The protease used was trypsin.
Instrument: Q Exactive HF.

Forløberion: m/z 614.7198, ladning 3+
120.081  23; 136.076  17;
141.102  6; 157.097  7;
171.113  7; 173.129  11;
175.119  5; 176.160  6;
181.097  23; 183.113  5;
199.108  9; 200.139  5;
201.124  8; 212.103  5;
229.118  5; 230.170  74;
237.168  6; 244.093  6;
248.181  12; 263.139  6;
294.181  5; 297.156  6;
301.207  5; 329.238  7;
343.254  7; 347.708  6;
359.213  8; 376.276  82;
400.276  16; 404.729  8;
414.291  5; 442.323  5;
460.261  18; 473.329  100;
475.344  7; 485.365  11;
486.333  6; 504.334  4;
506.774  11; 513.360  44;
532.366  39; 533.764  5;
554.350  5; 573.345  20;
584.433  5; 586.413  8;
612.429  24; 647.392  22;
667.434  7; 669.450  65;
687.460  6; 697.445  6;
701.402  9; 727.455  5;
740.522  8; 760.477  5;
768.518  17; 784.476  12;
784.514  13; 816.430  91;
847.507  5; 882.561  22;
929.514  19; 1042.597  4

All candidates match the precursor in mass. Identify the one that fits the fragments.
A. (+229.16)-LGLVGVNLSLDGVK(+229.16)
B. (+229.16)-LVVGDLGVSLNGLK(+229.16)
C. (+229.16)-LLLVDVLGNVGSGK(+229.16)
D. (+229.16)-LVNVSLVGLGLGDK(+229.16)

A, which is (+229.16)-LGLVGVNLSLDGVK(+229.16). For the b and y ions, the match counts are 13 for A, 3 for B, 2 for C and 3 for D.

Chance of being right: 99%
Ion assignments: 376.276 -> y1 +K(+229.16), 475.344 -> y2 +V, 532.366 -> y3 +G, 647.392 -> y4 +D, 760.477 -> y5 +L, 847.507 -> y6 +S, 343.254 -> b1 +(+229.16)-L, 400.276 -> b2 +G, 513.360 -> b3 +L, 612.429 -> b4 +V, 669.450 -> b5 +G, 768.518 -> b6 +V, 882.561 -> b7 +N, 485.365 -> a3, 584.433 -> a4, 740.522 -> a6, 230.170 -> intact tag